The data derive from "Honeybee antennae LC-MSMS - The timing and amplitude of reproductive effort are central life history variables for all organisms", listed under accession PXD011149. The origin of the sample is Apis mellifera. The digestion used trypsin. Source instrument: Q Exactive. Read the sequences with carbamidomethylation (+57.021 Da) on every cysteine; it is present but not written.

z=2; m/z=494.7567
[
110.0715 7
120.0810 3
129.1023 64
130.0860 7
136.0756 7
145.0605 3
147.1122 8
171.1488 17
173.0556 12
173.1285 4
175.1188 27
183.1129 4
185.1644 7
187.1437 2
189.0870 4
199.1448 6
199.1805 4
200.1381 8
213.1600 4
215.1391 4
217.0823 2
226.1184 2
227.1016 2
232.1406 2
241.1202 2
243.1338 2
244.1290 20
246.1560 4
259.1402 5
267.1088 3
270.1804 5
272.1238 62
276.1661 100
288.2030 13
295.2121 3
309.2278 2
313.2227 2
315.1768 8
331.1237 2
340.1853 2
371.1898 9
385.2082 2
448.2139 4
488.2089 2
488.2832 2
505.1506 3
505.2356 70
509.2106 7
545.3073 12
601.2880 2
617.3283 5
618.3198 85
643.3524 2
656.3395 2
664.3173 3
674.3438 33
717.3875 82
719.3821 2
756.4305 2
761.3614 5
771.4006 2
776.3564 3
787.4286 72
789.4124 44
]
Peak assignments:
  175.1188 y1 +R
  276.1661 y2 +T
  448.2139 y4 +GD
  505.2356 y5 +G
  618.3198 y6 +L
  717.3875 y7 +V
  173.0556 b2 +DG
  272.1238 b3 +V
  371.1898 b4 +V
  259.1402 y2-NH3
  488.2089 y5-NH3
  601.2880 y6-NH3
  145.0605 a2
  244.1290 a3
  171.1488 internal VV-CO
  185.1644 internal VL-CO
  189.0870 internal DT-CO
  199.1448 internal VV
  213.1600 internal VL
  217.0823 internal DT
  270.1804 internal VLG
  331.1237 internal GGDT
Putative peptide: DGVVLGGDTR (near certain)
Mods: none
Molecular formula: C40H69N13O16
Monoisotopic mass: 987.4985 Da
Error: +0.3 ppm
Backbone bonds with an ion: 7 of 9
Source protein: Proteasome subunit beta (408353, A0A7M7R2D4)
Measured neutral mass: 987.499 Da
Stretches of unproven order: D1-G2, G7-D8
Probable co-eluting peptide: AKLEQEIR [z=2] - b2 200.1381, y2 288.2030, b3 313.2227, y4 545.3073, y5 674.3438, y6 787.4286